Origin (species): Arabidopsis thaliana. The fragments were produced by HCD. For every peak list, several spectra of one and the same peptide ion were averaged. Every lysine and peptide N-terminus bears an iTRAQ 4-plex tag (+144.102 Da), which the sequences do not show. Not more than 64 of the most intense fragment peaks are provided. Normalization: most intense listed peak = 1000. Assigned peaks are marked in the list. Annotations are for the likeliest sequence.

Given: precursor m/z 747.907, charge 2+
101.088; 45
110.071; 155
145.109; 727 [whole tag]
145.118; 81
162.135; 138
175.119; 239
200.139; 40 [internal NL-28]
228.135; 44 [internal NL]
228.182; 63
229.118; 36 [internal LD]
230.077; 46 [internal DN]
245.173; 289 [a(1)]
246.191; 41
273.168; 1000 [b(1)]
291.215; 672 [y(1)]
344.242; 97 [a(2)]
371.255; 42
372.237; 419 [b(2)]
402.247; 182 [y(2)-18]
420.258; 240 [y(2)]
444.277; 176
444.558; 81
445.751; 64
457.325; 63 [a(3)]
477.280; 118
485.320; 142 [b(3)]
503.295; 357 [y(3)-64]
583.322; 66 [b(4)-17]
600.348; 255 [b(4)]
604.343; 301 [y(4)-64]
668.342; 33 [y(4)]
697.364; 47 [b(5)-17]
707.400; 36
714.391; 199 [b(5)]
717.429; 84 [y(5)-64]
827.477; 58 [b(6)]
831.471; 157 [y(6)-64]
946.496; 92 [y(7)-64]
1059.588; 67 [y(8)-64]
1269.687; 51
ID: QVLDNLTM[Oxidation]EK (very strong)
Formula: C58[13C]6H111N15[15N]2O21S